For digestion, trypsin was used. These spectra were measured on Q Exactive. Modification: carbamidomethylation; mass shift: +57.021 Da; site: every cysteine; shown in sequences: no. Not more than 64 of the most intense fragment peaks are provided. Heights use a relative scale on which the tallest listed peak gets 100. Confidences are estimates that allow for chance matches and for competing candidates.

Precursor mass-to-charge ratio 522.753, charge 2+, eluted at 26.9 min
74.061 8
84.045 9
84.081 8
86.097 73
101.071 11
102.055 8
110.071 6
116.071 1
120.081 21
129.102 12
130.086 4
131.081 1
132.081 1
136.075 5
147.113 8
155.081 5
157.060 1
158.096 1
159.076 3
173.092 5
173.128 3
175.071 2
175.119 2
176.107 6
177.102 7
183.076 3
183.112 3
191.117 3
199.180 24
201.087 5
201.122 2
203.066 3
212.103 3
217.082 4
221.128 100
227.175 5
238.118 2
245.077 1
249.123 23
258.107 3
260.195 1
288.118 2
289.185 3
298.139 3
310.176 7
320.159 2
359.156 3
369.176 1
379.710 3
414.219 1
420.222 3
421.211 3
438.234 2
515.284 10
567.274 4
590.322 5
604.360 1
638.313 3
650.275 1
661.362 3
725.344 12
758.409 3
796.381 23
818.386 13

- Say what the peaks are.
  {"74.061": "a1", "84.045": "imm E-H2O", "84.081": "imm K-NH3", "101.071": "imm Q", "102.055": "imm E", "120.081": "imm F", "129.102": "y1-H2O", "130.086": "y1-NH3", "131.081": "int(AS-CO)", "136.075": "imm Y", "147.113": "y1", "159.076": "int(AS)", "173.092": "int(AE-CO)", "183.076": "int(AE-H2O)", "201.087": "int(AE)", "221.128": "a2", "249.123": "b2", "258.107": "int(EQ)", "288.118": "int(SAE)", "310.176": "y2", "320.159": "b3", "359.156": "int(ASAE)", "420.222": "y3-H2O", "421.211": "y3-NH3", "438.234": "y3", "567.274": "y4", "638.313": "y5", "725.344": "y6", "796.381": "y7"}

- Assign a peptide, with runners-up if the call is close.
  TFASAEQYK (0.99)

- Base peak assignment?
  The peak at m/z 221.128 is a2: the first 2 residues (TF), charge 1+, minus CO.

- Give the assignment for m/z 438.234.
  Ion y3 is the peak at m/z 438.234: the last 3 residues (QYK), charge 1+.